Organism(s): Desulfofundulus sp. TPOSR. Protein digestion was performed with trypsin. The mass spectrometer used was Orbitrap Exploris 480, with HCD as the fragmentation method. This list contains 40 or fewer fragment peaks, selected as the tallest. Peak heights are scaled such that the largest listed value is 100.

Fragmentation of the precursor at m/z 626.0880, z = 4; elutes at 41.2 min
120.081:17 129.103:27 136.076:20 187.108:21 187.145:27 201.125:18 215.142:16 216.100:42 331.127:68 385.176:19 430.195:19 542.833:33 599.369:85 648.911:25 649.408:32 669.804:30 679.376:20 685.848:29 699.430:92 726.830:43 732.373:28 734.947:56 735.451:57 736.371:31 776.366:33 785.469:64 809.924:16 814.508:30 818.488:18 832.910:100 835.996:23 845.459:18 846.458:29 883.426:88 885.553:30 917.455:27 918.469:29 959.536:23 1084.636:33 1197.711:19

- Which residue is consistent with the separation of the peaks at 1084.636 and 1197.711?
  Gap 113.075: leucine or isoleucine (L/I), residue mass 113.084.

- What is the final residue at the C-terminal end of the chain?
  Lysine (K)

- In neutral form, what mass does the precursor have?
  Taking the proton mass 1.00728 off the m/z and then multiplying by 4 gives 2500.323 Da.

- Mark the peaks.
    814.51 y7
  885.55 y8
  1084.64 y10
  542.83 y10++
  1197.71 y11
  599.37 y11++
  648.91 y12++
  699.43 y13++
  734.95 y14++
  785.47 y15++
  836.00 y16++
  216.10 b2
  331.13 b3
  430.20 b4
  129.10 y1-H2O
  201.13 int. TV
  649.41 y12++ iso1
  735.45 y14++ iso1

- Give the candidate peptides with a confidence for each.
  TNDVAGDGTTTATVLAQAIVREGLK (confidence 0.99)

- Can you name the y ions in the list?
  y7, y8, y10, y11, y12, y13, y14, y15 and y16.

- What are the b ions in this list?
  b2, b3 and b4.

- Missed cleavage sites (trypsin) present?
  Missed after R21; count 1.